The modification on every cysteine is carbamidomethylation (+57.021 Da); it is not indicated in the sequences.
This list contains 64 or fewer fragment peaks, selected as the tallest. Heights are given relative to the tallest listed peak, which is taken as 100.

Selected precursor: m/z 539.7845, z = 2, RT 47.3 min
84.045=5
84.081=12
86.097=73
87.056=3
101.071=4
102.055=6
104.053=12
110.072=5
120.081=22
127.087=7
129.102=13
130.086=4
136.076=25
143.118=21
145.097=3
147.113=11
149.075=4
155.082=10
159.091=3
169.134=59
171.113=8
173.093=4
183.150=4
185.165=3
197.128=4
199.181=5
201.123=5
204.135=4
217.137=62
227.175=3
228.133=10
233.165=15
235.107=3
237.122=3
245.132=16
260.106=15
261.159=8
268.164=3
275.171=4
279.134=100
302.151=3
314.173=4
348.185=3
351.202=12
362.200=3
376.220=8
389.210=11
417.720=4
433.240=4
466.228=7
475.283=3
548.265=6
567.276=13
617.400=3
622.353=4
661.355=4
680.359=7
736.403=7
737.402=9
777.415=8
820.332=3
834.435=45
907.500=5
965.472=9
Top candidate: LMGPLTDFGK - secure, 99%
Modified residues: none | Elemental formula: C49H79N11O14S | Bonds covered: 9 of 9 | From protein: UDP-glucuronosyltransferase (PSYICH_LOCUS7315, A0A9P0CNW4) | Residues: 81-90 | Protein's organism: Psylliodes chrysocephalus | Measured neutral mass: 1077.554 Da | Order not shown by the fragments: none
Matched peaks:
mz,ion
84.08,imm. K-NH3
86.10,imm. L/I
104.05,imm. M
120.08,imm. F
127.09,internal GP-CO
129.10,y1-H2O
130.09,y1-NH3
147.11,y1
155.08,internal GP
204.14,y2
217.14,a2
245.13,b2
268.16,internal GPL
302.15,b3
351.20,y3
389.21,y7++
417.72,y8++
466.23,y4
567.28,y5
680.36,y6
777.42,y7
834.44,y8
965.47,y9

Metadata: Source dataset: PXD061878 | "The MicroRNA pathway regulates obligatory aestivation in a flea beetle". Sample: Psylliodes chrysocephalus. Enzyme used for proteolysis: trypsin. Instrument = Q Exactive; fragmentation = HCD.